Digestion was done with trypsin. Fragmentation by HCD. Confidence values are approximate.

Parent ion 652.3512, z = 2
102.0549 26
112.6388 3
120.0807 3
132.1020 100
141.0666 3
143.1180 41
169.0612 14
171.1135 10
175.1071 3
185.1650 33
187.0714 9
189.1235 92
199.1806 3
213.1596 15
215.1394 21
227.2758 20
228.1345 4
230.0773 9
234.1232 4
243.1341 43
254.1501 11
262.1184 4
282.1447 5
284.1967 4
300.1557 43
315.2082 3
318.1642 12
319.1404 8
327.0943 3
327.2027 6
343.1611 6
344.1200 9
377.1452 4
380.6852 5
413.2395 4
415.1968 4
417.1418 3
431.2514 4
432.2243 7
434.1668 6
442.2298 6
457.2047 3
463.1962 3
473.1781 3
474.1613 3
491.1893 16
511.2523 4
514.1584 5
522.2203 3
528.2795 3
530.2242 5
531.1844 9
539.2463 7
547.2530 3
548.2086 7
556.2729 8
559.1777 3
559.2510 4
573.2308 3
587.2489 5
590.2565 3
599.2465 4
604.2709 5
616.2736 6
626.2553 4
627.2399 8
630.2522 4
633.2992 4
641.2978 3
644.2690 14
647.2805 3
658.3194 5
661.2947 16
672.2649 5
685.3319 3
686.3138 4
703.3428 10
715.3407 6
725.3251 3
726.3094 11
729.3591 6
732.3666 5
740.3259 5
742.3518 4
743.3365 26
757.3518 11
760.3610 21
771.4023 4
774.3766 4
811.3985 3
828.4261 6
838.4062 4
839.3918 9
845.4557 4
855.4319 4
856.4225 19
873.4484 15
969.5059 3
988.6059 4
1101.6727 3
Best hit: VINDNFGIIEGL
Posterior probability: 99%
Modified residues: none
Elemental formula: C59H94N14O19
Calculated mass: 1302.6820 Da
Backbone bonds with an ion: 10 of 11
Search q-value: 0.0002
Order not fixed by the main ion series: V1-I2
Peak labels: 102.0549: imm E, 120.0807: imm F, 132.1020: y1, 169.0612: internal EG-H2O, 171.1135: y2-H2O, 185.1650: a2, 187.0714: internal EG, 189.1235: y2, 213.1596: b2, 215.1394: internal IE-CO, 228.1345: internal IN, 230.0773: internal ND, 234.1232: internal NF-CO, 243.1341: internal IE, 262.1184: internal NF, 284.1967: internal GII, 300.1557: y3-H2O, 318.1642: y3, 319.1404: internal NFG, 327.2027: b3, 343.1611: internal IND, 344.1200: internal NDN, 377.1452: internal DNF, 413.2395: y4-H2O, 431.2514: y4, 432.2243: internal NFGI, 434.1668: internal DNFG, 442.2298: b4, 457.2047: internal INDN, 491.1893: internal NDNF, 528.2795: a5, 539.2463: b5-NH3, 556.2729: b5, 685.3319: b6-H2O, 686.3138: b6-NH3, 703.3428: b6, 732.3666: a7, 742.3518: b7-H2O, 743.3365: b7-NH3, 760.3610: b7, 845.4557: a8, 855.4319: b8-H2O, 856.4225: b8-NH3, 873.4484: b8, 969.5059: b9-NH3